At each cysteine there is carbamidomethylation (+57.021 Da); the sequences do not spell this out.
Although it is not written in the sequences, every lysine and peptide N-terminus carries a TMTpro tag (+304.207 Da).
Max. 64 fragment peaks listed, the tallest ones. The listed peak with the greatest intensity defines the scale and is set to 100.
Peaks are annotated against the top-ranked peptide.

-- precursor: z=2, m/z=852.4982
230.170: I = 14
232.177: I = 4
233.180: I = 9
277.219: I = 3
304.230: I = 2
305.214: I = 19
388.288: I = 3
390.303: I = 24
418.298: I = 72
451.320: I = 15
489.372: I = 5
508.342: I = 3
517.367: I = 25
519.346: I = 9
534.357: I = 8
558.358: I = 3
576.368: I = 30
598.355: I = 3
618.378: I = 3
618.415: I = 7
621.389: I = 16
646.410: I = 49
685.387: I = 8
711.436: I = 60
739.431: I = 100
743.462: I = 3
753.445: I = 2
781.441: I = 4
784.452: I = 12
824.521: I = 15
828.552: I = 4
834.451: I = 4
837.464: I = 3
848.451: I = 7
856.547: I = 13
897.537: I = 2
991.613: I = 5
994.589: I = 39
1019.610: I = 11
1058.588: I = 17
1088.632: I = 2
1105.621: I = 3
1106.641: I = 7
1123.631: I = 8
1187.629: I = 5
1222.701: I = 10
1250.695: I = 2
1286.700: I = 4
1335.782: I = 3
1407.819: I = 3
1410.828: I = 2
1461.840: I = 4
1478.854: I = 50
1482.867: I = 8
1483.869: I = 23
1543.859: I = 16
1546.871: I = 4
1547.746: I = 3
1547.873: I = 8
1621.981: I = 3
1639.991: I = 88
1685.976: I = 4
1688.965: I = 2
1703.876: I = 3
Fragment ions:
- 451.320: y_1
- 598.355: y_2
- 685.387: y_3
- 848.451: y_4
- 1058.588: y_6
- 1187.629: y_7
- 1286.700: y_8
- 418.298: b_1
- 517.367: b_2
- 646.410: b_3
- 743.462: b_4
- 856.547: b_5
- 1019.610: b_6
- 1106.641: b_7
- 534.357: y_2-CH4SO
- 621.389: y_3-CH4SO
- 784.452: y_4-CH4SO
- 897.537: y_5-CH4SO
- 994.589: y_6-CH4SO
- 1123.631: y_7-CH4SO
- 1222.701: y_8-CH4SO
- 1088.632: b_7-H2O
- 390.303: a_1
- 489.372: a_2
- 618.415: a_3
- 828.552: a_5
- 991.613: a_6
- 305.214: cleaved tag
ID: LVEPLYSM[Oxidation]K
ID confidence: confident, 99%
Mods: oxidation on M8
Molecular formula: C66[13C]14H132N12[15N]4O21S
Theoretical neutral mass: 1702.9825 Da
Explained intensity: 44%
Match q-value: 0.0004
Organism: Python bivittatus
Order not fixed by the main ion series: none

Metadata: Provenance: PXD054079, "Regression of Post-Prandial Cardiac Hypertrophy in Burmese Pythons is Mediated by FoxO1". Source species: Python bivittatus. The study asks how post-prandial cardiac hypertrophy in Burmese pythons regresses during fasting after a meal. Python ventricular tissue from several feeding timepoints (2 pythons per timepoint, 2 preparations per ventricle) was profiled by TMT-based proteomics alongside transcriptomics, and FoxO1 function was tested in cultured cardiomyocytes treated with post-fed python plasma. Ventricle lysed in SDS buffer, reduced/alkylated, SP3 digestion with Lys-C/trypsin, TMTpro 16-plex labelling, high-pH reversed-phase fractionation into 12 fractions, nano C18 LC on Q Exactive HF-X, HCD MS2 data-dependent top-15. Experimental condition: material: heart ventricle tissue; mixed: pooled feeding timepoints (TMT multiplex). The protein sample was treated with trypsin for digestion. Tandem mass spectra were obtained on Q Exactive HF-X. Processing: isotope clusters collapsed and converted to charge 1; other peaks left as measured.